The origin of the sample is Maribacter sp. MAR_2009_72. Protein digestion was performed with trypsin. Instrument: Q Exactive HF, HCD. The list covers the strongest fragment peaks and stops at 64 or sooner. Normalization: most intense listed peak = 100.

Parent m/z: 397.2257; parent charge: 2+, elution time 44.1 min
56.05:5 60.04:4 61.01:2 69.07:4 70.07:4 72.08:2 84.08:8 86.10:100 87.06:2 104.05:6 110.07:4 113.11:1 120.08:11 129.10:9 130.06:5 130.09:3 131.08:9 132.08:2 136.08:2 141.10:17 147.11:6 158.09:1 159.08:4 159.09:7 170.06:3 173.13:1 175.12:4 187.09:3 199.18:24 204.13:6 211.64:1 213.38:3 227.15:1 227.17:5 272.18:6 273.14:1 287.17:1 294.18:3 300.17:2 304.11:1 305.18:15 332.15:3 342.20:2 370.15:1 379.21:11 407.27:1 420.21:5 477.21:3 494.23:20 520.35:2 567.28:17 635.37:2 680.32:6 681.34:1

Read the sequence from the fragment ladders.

From precursor m/z 397.2257 and charge 2+, the neutral mass comes to 792.437 Da.

Start at 19.018 (water plus a proton) and follow the y series from the C-terminus:
y1 147.11: +128.09 = K
y2 294.18: +147.07 = F
y3 407.27: +113.09 = L/I
y4 520.35: +113.08 = L/I
y5 635.37: +115.02 = D
Intact peptide (MH+) less the final y ion: 158.07 = maybe A + S, or G + T; order not shown

Partial sequence: [158.07 Da]DLLFK. I and L are not distinguished.

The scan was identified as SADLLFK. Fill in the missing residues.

SA accounts for the 158.07 gap (calc. 158.069).
The peptide's calculated mass is 792.438 Da.

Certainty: very strong
Annotation: immonium L/I 86.10 | immonium F 120.08 | a2 131.08 | y1-H2O 129.10 | immonium K-NH3 84.08 | y1 147.11 | b2 159.08 | a1 60.04 | y2 294.18 | y1-NH3 130.09 | y5 635.37 | y4 520.35 | internal-DLL 342.20 | y3 407.27